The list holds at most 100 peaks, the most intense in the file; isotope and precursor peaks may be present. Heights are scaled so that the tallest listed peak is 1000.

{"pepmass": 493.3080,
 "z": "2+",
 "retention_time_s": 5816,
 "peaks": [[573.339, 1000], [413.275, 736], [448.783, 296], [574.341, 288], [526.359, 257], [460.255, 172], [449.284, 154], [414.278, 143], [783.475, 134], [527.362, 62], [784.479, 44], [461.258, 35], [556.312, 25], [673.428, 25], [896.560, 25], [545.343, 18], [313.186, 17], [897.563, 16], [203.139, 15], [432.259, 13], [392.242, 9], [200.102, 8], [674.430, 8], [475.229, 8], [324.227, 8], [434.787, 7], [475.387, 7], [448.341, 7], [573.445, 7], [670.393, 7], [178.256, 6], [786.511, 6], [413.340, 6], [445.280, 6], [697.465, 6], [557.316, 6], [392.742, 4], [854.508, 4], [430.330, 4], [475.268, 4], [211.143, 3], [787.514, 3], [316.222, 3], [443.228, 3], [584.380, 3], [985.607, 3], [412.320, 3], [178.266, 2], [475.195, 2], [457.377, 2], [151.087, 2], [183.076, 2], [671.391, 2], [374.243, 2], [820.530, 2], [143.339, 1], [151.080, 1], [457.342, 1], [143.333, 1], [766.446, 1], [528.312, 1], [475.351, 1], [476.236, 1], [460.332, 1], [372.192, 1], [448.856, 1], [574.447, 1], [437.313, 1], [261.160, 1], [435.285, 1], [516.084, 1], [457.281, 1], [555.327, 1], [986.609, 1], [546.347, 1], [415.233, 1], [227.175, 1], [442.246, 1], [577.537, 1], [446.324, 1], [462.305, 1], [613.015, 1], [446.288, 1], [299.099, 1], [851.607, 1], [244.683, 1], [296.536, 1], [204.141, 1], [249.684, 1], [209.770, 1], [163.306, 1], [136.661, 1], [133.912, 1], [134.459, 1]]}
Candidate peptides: {"AQLFLPLLA": "secure, 99%"}
PTMs: none | Chemical formula: C49H80N10O11 | Theoretical neutral mass: 984.6008 Da | Bond coverage: 7 of 8 | Protein: Brevican core protein (BCAN, Q96GW7) | Residues: 2-10 | Species: Homo sapiens | Neutral mass: 984.601 Da | Stretches of unproven order: A1-Q2
Fragment matches:
203.139,y(2)
316.222,y(3)
413.275,y(4)
526.359,y(5)
673.428,y(6)
786.511,y(7)
200.102,b(2)
313.186,b(3)
460.255,b(4)
573.339,b(5)
670.393,b(6)
783.475,b(7)
896.560,b(8)
183.076,b(2)-NH3
442.246,b(4)-H2O
443.228,b(4)-NH3
555.327,b(5)-H2O
556.312,b(5)-NH3
766.446,b(7)-NH3
432.259,a(4)
545.343,a(5)
985.607,precursor
211.143,internal LP
227.175,internal LL
261.160,internal LF
324.227,internal LPL
374.243,internal LFL
437.313,internal LPLL
204.141,y(2) M+1
414.278,y(4) M+1
461.258,b(4) M+1
527.362,y(5) M+1
546.347,a(5) M+1
557.316,b(5)-NH3 M+1
574.341,b(5) M+1
671.391,b(6) M+1
674.430,y(6) M+1
784.479,b(7) M+1
787.514,y(7) M+1
897.563,b(8) M+1
986.609,precursor M+1

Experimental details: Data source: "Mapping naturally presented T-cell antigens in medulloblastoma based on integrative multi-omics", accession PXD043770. The sample was sourced from Homo sapiens. Sample conditions: material: brain tumor tissue; clinical group: medulloblastoma; extract: HLA class I immunoprecipitation (W6/32). No digest: the peptides were measured without adding a protease. The measurements used Orbitrap Fusion Lumos as the mass spectrometer and CID for fragmentation.